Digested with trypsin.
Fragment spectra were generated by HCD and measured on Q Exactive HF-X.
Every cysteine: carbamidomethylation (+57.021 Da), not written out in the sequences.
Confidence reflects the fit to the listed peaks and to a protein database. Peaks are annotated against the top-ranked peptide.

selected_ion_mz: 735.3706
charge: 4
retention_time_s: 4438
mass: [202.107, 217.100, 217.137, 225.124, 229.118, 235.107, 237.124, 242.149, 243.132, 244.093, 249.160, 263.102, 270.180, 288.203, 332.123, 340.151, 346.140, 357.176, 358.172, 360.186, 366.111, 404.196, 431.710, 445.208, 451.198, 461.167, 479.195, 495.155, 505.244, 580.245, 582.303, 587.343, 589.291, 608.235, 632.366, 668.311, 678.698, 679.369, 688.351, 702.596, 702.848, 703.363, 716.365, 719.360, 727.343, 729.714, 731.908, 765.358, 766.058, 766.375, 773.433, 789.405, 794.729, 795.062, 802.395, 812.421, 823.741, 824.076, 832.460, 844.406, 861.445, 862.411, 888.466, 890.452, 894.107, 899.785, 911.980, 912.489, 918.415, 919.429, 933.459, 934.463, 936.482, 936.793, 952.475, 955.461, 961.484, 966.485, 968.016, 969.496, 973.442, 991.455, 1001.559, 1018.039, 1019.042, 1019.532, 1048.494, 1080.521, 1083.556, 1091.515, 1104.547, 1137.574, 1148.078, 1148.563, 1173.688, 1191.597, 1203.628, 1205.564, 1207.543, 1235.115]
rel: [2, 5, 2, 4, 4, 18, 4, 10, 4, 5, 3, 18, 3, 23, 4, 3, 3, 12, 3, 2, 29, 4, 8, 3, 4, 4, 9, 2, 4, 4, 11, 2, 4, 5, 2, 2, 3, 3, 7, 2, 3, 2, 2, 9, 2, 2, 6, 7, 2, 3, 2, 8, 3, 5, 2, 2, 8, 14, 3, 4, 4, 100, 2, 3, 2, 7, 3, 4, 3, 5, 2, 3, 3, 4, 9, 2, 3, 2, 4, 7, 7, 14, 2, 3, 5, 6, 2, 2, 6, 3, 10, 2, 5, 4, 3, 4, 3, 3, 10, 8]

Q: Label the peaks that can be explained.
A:
288.20: y2 +LR
589.29: y5 +EGD
688.35: y6 +V
789.41: y7 +T
952.48: y8 +Y
1137.57: y10 +GK
911.98: y16++
969.50: y17++ +D
1148.08: y20++ +DEL
1191.60: y21++ +S
794.73: y21+++
1235.12: y22++ +S
823.74: y22+++
861.45: y23+++ +L
899.79: y24+++ +D
242.15: b2 +IQ
357.18: b3 +D
934.46: y8-H2O
225.12: b2-NH3
340.15: b3-NH3
795.06: y21+++ iso1
824.08: y22+++ iso1
912.49: y16++ iso1

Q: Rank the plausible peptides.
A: IQDLSSDELDTLRSEVGKYTVEGDLR
Est. probability: 99%
Likely co-fragmented peptide: AVVFDKIDIVGNTIHPFYR/3 at m/z 735.40, with b3 270.18, y4 582.30, y5 719.36, b9 1001.56, y10 1203.63